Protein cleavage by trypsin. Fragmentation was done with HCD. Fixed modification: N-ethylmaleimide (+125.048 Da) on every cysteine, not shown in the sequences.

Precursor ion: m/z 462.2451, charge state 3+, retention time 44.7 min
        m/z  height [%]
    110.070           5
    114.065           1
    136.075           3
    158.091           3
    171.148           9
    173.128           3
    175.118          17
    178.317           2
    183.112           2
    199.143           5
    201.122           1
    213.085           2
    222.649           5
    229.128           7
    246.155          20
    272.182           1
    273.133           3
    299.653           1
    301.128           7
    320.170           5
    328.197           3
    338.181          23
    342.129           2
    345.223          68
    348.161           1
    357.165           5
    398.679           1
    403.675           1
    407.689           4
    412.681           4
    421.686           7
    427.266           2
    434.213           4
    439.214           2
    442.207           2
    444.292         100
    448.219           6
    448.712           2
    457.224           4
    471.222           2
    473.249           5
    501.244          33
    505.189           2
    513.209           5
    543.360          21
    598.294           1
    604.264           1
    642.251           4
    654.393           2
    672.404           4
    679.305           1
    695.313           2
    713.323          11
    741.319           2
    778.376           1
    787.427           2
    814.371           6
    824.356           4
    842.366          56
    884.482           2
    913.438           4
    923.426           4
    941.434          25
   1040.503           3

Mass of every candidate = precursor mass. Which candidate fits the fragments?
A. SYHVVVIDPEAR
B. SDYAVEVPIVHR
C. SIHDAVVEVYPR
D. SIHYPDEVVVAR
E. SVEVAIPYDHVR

Pick D, SIHYPDEVVVAR.

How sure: confident, 99%
Fragment annotation: imm H = 110.070, imm Y = 136.075, y1-NH3 = 158.091, VV-CO internal = 171.148, a2 = 173.128, y1 = 175.118, b2-H2O = 183.112, VV internal = 199.143, b2 = 201.122, PD internal = 213.085, y4²⁺ = 222.649, y2-NH3 = 229.128, y2 = 246.155, y5²⁺ = 272.182, HY-CO internal = 273.133, b5²⁺ = 299.653, HY internal = 301.128, b3-H2O = 320.170, y3-NH3 = 328.197, b3 = 338.181, PDE internal = 342.129, y3 = 345.223, b6-H2O²⁺ = 348.161, b6²⁺ = 357.165, b7-H2O²⁺ = 412.681, b7²⁺ = 421.686, y4-NH3 = 427.266, y4 = 444.292, b8²⁺ = 471.222, a4 = 473.249, b4 = 501.244, YPDE internal = 505.189, HYPD internal = 513.209, y5 = 543.360, b5 = 598.294, y6-H2O = 654.393, y6 = 672.404, b6-H2O = 695.313, b6 = 713.323, y7 = 787.427, a7 = 814.371, b7-H2O = 824.356, b7 = 842.366, y8 = 884.482, a8 = 913.438, b8-H2O = 923.426, b8 = 941.434, b9 = 1040.503